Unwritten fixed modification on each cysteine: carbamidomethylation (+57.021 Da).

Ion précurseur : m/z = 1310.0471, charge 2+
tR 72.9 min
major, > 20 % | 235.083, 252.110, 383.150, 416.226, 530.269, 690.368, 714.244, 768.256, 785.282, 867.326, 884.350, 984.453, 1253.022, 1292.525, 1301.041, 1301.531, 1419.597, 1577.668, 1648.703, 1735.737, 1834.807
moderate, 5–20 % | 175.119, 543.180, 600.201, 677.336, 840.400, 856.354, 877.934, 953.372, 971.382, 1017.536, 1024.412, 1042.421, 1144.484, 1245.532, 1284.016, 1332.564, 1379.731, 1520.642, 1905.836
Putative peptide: NHMCGNAVSAGTSSTCGSYFNPGSR
Probability: 0.99
Modified residues: only the fixed ones
Observed mass: 2618.080 Da
Residues whose order the peaks leave open: G17-S18, P22-S24
Identified fragments:
  1735.737 y(17)
  1301.531 p-NH3++
  416.226 y(4)
  252.110 b(2)
  884.350 b(8)
  1577.668 y(15)
  383.150 b(3)
  785.282 b(7)
  1648.703 y(16)
  530.269 y(5)
  1419.597 y(13)
  235.083 b(2)-NH3
  1834.807 y(18)
  768.256 b(7)-NH3
  867.326 b(8)-NH3
  1253.022 y(24)++
  1301.041 p-H2O++
  714.244 b(6)
  984.453 y(9)
  1332.564 y(12)
  543.180 b(4)
  677.336 y(6)
  1144.484 y(10)
  971.382 b(9)
  840.400 y(7)
  1905.836 y(19)
  1245.532 y(11)
  1042.421 b(10)
  1520.642 y(14)
  856.354 a(8)
  953.372 b(9)-H2O
  175.119 y(1)
  1024.412 b(10)-H2O
  600.201 b(5)

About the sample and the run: Species: Homo sapiens. Tandem mass spectra were obtained by HCD.